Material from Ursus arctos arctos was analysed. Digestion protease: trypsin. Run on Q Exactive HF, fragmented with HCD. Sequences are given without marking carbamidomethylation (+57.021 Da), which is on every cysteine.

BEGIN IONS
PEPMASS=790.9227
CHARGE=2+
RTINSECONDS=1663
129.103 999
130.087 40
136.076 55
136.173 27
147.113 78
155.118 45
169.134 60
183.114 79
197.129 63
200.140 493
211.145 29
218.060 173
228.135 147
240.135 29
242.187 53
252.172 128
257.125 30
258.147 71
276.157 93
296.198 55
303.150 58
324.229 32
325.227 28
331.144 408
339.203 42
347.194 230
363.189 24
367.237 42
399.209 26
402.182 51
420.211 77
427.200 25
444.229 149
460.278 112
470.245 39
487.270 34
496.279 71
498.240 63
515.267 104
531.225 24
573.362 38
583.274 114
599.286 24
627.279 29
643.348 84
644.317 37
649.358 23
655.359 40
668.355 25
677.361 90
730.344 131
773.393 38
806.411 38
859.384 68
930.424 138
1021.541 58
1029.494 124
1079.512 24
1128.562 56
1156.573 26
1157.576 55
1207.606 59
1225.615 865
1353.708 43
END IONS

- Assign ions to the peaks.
  147.113,y1 +K
276.157,y2 +E
363.189,y3 +S
420.211,y4 +G
583.274,y5 +Y
730.344,y6 +F
859.384,y7 +E
930.424,y8 +A
1029.494,y9 +V
1128.562,y10 +V
1225.615,y11 +P
1353.708,y12 +K
677.361,y12^2
228.135,b2 +NL
129.103,y1-H2O
130.087,y1-NH3
258.147,y2-H2O
1207.606,y11-H2O
668.355,y12-H2O^2
339.203,b3-NH3
200.140,a2
169.134,PV-CO internal
197.129,PV internal
242.187,LK internal
296.198,PVV internal
325.227,KPV internal
367.237,PVVA internal
496.279,PVVAE internal
643.348,PVVAEF internal
136.076,imm Y

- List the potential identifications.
  NLKPVVAEFYGSEK, 99%

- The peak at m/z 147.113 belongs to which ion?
  Identity of m/z 147.113: y1 - the last residue (K), charge 1+.

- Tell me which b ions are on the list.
  b2.

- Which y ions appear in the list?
  y1, y2, y3, y4, y5, y6, y7, y8, y9, y10, y11 and y12.